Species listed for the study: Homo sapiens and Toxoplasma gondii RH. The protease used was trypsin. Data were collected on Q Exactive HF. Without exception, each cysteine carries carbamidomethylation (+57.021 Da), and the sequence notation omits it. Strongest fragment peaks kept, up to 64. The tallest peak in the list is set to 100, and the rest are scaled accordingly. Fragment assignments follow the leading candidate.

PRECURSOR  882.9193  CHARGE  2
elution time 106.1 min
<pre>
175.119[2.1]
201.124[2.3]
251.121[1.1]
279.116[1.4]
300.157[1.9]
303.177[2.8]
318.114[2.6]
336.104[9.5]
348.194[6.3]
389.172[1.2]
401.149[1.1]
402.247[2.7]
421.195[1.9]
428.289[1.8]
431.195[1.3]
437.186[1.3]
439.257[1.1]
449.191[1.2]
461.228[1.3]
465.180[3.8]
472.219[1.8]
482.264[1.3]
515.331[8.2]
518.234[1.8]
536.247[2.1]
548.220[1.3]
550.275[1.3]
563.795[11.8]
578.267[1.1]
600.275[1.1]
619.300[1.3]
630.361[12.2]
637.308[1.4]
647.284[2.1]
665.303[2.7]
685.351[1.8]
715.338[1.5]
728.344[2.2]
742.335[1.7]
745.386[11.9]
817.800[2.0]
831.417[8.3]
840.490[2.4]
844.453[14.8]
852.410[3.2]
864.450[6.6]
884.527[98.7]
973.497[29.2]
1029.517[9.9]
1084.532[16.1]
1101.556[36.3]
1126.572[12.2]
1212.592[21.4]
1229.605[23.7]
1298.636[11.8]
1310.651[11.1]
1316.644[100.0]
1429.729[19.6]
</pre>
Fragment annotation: y1 = 175.119, y2 = 303.177, y3 = 402.247, y4 = 515.331, y5 = 630.361, y6 = 745.386, y7 = 844.453, y8 = 973.497, y9 = 1101.556, y10 = 1229.605, y11 = 1316.644, y12 = 1429.729, b3 = 336.104, b4 = 449.191, y9-NH3 = 1084.532, y10-NH3 = 1212.592, y11-H2O = 1298.636, b7-CH4SO = 728.344, a4 = 421.195, internal IS = 201.124
Best candidate: MGM[Oxidation]ISQQEVDDIVQR
Estimated confidence: 70%
Other candidates: M[Oxidation]GMISQQEVDDIVQR (prob. 30%)
Localization is not certain.
Observed mass: 1763.824 Da